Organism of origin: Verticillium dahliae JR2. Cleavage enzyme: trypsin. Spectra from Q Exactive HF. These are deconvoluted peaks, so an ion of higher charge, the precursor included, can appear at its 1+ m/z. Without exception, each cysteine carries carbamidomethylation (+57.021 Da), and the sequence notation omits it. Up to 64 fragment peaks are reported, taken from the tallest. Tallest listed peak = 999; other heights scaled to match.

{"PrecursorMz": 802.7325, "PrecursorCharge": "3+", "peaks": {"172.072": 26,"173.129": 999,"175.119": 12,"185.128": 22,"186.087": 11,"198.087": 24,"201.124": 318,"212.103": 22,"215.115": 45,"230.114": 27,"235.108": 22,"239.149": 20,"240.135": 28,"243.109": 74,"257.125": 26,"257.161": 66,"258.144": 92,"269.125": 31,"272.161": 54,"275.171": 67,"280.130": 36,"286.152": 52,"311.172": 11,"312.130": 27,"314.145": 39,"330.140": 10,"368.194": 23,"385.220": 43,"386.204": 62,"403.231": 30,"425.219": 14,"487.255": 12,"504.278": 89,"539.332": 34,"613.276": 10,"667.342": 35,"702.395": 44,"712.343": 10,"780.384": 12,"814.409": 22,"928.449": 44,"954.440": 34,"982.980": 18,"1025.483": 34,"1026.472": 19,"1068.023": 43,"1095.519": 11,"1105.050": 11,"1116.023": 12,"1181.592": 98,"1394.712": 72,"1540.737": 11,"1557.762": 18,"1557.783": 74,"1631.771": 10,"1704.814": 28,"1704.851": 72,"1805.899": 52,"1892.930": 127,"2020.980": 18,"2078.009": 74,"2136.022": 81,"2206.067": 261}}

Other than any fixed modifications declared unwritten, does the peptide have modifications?
Modifications to report: none.

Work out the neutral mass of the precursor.
Result 2405.176 Da; calc: (m/z − 1.00728) × 3.

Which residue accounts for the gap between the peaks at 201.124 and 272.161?
With a residue mass of 71.037, alanine (A) matches the gap of 71.037.

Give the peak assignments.
* 172.072 = internal GGG
* 173.129 = a(2)
* 185.128 = internal IA
* 186.087 = internal AGG
* 201.124 = b(2)
* 212.103 = internal TQ-H2O
* 230.114 = internal TQ
* 243.109 = internal AGGG
* 257.125 = internal QQ
* 257.161 = y(2)-H2O
* 258.144 = y(2)-NH3
* 272.161 = b(3)
* 275.171 = y(2)
* 311.172 = b(4)-H2O
* 368.194 = b(5)-H2O
* 385.220 = y(3)-H2O
* 386.204 = b(5)
* 403.231 = y(3)
* 425.219 = b(6)-H2O
* 487.255 = y(4)-NH3
* 504.278 = y(4)
* 667.342 = y(5)
* 814.409 = y(6)
* 928.449 = y(7)
* 1068.023 = y(20)^2+
* 1181.592 = y(10)
* 1394.712 = y(12)
* 1557.783 = y(13)
* 1704.851 = y(14)
* 1805.899 = y(15)
* 1892.930 = y(16)
* 2020.980 = y(18)
* 2078.009 = y(19)
* 2206.067 = y(21)

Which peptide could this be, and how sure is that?
SIAGGGASTFYGRPGVNFYTQQK [0.99]

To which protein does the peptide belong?
methylmalonate-semialdehyde dehydrogenase (CoA acylating) (VDGE_04128, A0A444S332), residues 538 to 560 (not unique: other genes encoding it, 1).